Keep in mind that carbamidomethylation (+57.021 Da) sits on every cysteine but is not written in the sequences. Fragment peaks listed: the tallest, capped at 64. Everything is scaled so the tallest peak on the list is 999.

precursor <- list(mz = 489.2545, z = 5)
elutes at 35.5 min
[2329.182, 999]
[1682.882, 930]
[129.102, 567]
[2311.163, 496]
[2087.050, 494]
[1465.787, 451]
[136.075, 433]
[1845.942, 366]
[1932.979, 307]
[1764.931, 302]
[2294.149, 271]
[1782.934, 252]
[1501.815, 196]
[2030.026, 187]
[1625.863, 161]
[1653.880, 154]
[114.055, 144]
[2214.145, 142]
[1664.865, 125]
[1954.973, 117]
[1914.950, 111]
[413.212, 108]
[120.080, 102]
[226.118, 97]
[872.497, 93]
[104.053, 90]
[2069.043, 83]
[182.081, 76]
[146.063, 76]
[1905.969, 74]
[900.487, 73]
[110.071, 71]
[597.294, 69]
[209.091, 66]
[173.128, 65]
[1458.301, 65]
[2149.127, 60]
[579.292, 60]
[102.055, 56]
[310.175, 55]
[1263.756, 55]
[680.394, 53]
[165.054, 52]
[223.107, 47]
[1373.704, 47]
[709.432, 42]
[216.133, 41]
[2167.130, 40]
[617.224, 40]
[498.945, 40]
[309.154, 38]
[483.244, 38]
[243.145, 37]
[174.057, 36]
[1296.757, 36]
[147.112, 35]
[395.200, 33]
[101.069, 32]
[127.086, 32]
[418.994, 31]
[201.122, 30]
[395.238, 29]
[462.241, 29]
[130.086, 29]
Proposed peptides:
  (+42.01)-ANKGPSYGMSREVQSKIEKKY 0.99
PTMs: acetylation on the N-terminus | Error: -0.5 ppm | Source protein: Transgelin (Tagln, P37804) | Protein's organism: Mus musculus | Precursor neutral mass: 2441.236 Da | Stretches of unproven order: N2-K3, S10-K16, I17-K19
Interpreted peaks:
ion	m/z
y1	182.081
y2	310.175
y5	680.394
y12^3+	498.945
y13	1625.863
y14	1682.882
y15	1845.942
y16	1932.979
y17	2030.026
y18	2087.050
y20	2329.182
b1	114.055
b4	413.212
b6	597.294
y14-18	1664.865
y16-18	1914.950
y18-18	2069.043
y20-18	2311.163
b4-18	395.200
int(SK)	216.133
int(NK)	243.145
imm. E	102.055
imm. M	104.053
imm. Y	136.075

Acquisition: Material from Mus musculus was analysed. Sample conditions: extract: 80% acetonitrile supernatant, HLB solid phase extraction, reduced and alkylated peptides. The experiment did not involve protease digestion of the sample. MS instrument: Q Exactive.